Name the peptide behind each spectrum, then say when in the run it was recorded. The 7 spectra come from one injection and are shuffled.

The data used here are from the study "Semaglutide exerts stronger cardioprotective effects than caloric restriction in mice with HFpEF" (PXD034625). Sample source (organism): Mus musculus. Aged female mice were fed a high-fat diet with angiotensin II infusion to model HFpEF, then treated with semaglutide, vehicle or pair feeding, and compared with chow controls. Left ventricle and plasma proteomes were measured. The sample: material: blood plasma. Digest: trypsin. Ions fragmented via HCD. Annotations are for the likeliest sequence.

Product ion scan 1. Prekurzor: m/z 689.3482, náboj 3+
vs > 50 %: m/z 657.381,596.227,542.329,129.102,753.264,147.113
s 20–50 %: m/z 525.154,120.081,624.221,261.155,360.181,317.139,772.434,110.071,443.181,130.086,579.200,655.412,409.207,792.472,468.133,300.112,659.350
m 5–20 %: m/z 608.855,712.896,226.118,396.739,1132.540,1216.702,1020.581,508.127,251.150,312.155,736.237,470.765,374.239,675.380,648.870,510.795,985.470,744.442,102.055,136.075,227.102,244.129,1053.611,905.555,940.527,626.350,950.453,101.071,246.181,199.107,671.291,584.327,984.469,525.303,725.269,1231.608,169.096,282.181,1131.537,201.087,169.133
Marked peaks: 102.055 is imm(E), 110.071 is imm(H), 129.102 is y1-H2O, 130.086 is y1-NH3, 147.113 is y1, 169.096 is int(PA), 199.107 is int(EP-CO), 227.102 is int(EP), 244.129 is y2-NH3, 251.150 is int(IH), 261.155 is y2, 282.181 is int(LPA), 300.112 is b2-NH3, 312.155 is int(PVD), 317.139 is b2, 374.239 is y3, 396.739 is y7++, 409.207 is int(PPVD), 468.133 is b3, 508.127 is b4-NH3, 510.795 is y9++, 525.154 is b4, 525.303 is y5-NH3, 542.329 is y5, 596.227 is a5, 608.855 is y11++, 624.221 is b5, 648.870 is y12-NH3++, 655.412 is y6, 657.381 is y12++, 659.350 is int(PPVDIH), 675.380 is int(PVDIHL), 712.896 is y13-H2O++, 725.269 is a6, 736.237 is b6-NH3, 753.264 is b6, 792.472 is y7, 905.555 is y8, 1020.581 is y9, 1216.702 is y11
Matches:
  C(+57.02)RC(+47.98)GVEPPVDIHLPALNK [0.90]
tR = 44.1 min

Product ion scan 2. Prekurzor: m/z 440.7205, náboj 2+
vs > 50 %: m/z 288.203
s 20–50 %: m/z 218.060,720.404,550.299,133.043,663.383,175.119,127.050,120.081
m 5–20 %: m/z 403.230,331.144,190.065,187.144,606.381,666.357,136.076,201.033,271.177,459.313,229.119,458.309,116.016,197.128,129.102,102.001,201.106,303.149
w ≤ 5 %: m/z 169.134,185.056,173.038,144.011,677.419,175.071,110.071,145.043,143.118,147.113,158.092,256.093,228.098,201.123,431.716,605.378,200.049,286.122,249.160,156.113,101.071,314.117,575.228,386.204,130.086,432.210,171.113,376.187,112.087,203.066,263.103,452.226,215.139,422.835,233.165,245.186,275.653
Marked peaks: 112.087 is imm(R-NH3), 120.081 is imm(F), 133.043 is a1, 143.118 is int(GL-CO), 158.092 is y1-NH3, 171.113 is int(GL), 175.119 is y1, 190.065 is a2, 200.049 is b2-H2O, 201.123 is int(DL-CO), 218.060 is b2, 229.119 is int(DL), 263.103 is int(FD), 271.177 is y2-NH3, 275.653 is y4++, 288.203 is y2, 303.149 is a3, 331.144 is b3, 376.187 is int(LFD), 386.204 is y3-NH3, 403.230 is y3, 431.716 is p-H2O++, 432.210 is p-NH3++, 550.299 is y4, 575.228 is b5-H2O, 663.383 is y5, 720.404 is y6
Matches:
  C(+57.02)GLFDLR [0.99]
tR = 39.6 min

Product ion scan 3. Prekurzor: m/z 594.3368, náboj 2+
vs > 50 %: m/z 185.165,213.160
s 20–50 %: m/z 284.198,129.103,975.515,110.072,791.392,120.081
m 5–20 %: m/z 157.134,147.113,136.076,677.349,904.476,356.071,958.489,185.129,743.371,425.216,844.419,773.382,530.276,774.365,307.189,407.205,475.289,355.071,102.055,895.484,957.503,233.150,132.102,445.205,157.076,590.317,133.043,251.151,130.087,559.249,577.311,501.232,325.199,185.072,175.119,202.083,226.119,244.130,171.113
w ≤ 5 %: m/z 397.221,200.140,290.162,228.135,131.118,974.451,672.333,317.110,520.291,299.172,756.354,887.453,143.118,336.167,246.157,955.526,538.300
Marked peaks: 132.102 is y1, 143.118 is int(VA-CO), 157.134 is int(AL-CO), 171.113 is int(VA), 185.129 is int(AL), 185.165 is a2, 200.140 is int(LN-CO), 202.083 is int(NS), 213.160 is b2, 228.135 is int(LN), 233.150 is y2, 244.130 is int(DK), 284.198 is b3, 299.172 is int(ALN), 317.110 is int(NSD), 445.205 is int(NSDK), 475.289 is y4, 590.317 is y5, 677.349 is y6, 773.382 is y7-H2O, 774.365 is y7-NH3, 791.392 is y7, 887.453 is y8-NH3, 904.476 is y8, 955.526 is b9, 957.503 is y9-H2O, 958.489 is y9-NH3, 975.515 is y9
Matches:
  LVALNSDKNTL [0.99]
tR = 28.5 min

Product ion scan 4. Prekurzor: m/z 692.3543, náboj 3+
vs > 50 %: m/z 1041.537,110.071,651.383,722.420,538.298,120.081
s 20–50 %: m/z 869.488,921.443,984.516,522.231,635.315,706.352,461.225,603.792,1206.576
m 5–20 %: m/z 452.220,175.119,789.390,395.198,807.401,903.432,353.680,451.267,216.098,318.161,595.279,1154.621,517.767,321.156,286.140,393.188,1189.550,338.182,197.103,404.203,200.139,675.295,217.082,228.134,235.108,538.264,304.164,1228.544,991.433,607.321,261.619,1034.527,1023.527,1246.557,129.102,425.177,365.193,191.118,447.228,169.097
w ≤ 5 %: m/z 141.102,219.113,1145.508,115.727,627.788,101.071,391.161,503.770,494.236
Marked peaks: 110.071 is imm(H), 120.081 is imm(F), 141.102 is a2, 169.097 is b2, 175.119 is y1, 191.118 is int(FA-CO), 216.098 is int(TN), 219.113 is int(FA), 228.134 is a3, 261.619 is b5++, 286.140 is int(LGD), 318.161 is b6++, 321.156 is y2-NH3, 338.182 is y2, 353.680 is b7++, 365.193 is a4, 391.161 is int(GDFA), 393.188 is b4, 395.198 is b8-H2O++, 404.203 is b8++, 425.177 is int(ASHE), 447.228 is int(DFAI), 451.267 is y3, 452.220 is b9-H2O++, 461.225 is b9++, 494.236 is a5, 517.767 is b10++, 522.231 is b5, 538.298 is y4, 595.279 is b12-NH3++, 603.792 is b12++, 607.321 is a6, 635.315 is b6, 651.383 is y5, 706.352 is b7, 722.420 is y6, 789.390 is b8-H2O, 807.401 is b8, 869.488 is y7, 903.432 is b9-H2O, 921.443 is b9, 984.516 is y8, 1023.527 is y9-H2O, 1034.527 is b10, 1041.537 is y9, 1154.621 is y10, 1189.550 is b12-NH3, 1206.576 is b12
Matches:
  PASHEIATNLGDFAISLYR [0.99]
tR = 52.2 min

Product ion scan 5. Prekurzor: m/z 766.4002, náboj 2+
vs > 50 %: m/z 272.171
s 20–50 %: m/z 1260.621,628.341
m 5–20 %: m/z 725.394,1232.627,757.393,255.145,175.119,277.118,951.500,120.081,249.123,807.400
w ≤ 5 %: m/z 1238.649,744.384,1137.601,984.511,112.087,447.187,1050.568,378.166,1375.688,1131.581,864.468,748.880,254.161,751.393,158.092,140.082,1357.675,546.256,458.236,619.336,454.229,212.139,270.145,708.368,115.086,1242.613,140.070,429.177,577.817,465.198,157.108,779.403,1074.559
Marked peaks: 112.087 is imm(R-NH3), 120.081 is imm(F), 157.108 is y1-H2O, 158.092 is y1-NH3, 175.119 is y1, 249.123 is a2, 254.161 is y2-H2O, 255.145 is y2-NH3, 272.171 is y2, 277.118 is b2, 378.166 is b3, 447.187 is b4-H2O, 454.229 is int(PGLGE), 458.236 is y4, 465.198 is b4, 546.256 is b5-H2O, 577.817 is y11++, 619.336 is y12-H2O++, 628.341 is y6, 708.368 is y7-NH3, 725.394 is y7, 757.393 is p-H2O++, 779.403 is a7, 807.400 is b7, 864.468 is y8-NH3, 951.500 is y9-NH3, 1050.568 is y10-NH3, 1074.559 is b10, 1131.581 is b11, 1137.601 is y11-NH3, 1232.627 is a12, 1238.649 is y12-NH3, 1242.613 is b12-H2O, 1260.621 is b12, 1357.675 is b13
Matches:
  FETSVSRPGLGEPR [0.99]
tR = 25.0 min

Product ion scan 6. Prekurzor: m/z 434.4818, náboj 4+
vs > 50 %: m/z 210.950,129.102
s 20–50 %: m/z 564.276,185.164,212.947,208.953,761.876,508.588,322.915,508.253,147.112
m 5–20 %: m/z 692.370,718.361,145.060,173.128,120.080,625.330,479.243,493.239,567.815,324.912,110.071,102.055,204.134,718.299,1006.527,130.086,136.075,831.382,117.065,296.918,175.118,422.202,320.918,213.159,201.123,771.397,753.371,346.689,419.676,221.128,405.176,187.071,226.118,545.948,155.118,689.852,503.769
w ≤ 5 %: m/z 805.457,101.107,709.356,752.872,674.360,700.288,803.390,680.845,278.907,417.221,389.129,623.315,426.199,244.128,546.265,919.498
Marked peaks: 101.107 is imm(K), 102.055 is imm(E), 117.065 is int(SG-CO), 129.102 is y1-H2O, 130.086 is y1-NH3, 145.060 is int(SG), 147.112 is y1, 173.128 is int(LS-CO), 185.164 is a2, 187.071 is int(GE), 201.123 is int(LS), 204.134 is y2, 213.159 is b2, 244.128 is int(DK), 346.689 is y6++, 389.129 is int(SGED), 405.176 is y3-NH3, 417.221 is y11+++, 422.202 is y3, 479.243 is y13+++, 493.239 is y4, 503.769 is y9++, 508.253 is y14+++, 508.588 is y14+++ isotope, 545.948 is y15+++, 564.276 is y5, 567.815 is y10++, 625.330 is y11++, 680.845 is y12-H2O++, 689.852 is y12++, 692.370 is y6, 709.356 is y13-H2O++, 718.361 is y13++, 752.872 is y14-H2O++, 753.371 is y14-H2O++ isotope, 761.876 is y14++, 805.457 is y7, 919.498 is y8, 1006.527 is y9
Matches:
  VLSGEDKSNIKAAW(+31.99)GK [0.90]
tR = 15.3 min

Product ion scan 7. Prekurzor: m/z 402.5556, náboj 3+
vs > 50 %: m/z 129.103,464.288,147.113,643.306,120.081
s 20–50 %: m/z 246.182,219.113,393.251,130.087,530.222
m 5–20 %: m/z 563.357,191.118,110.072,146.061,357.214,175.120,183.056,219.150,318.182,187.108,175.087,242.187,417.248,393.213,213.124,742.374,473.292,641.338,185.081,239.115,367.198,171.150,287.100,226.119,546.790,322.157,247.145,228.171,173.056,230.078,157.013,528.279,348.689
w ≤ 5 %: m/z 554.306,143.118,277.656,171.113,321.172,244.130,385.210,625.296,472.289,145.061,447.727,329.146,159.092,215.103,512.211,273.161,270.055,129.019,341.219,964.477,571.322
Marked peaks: 120.081 is imm(F), 129.103 is y1-H2O, 130.087 is y1-NH3, 143.118 is int(VA-CO), 145.061 is int(DG-CO), 147.113 is y1, 171.113 is int(VA), 173.056 is int(DG), 187.108 is int(DV-CO), 191.118 is int(AF-CO), 215.103 is int(DV), 219.113 is int(AF), 219.150 is int(FV-CO), 228.171 is y2-H2O, 230.078 is int(DGG), 242.187 is b2, 244.130 is int(KD), 246.182 is y2, 247.145 is int(FV), 287.100 is int(DGGG), 318.182 is int(VAF), 322.157 is b7++, 329.146 is int(GGDV), 357.214 is b3, 393.251 is y3, 417.248 is int(VAFV), 464.288 is y4, 528.279 is b6, 546.790 is y11++, 563.357 is y5, 625.296 is b7-H2O, 643.306 is b7, 742.374 is b8, 964.477 is y10
Matches:
  LKDGGGDVAFVK [0.99]
tR = 18.4 min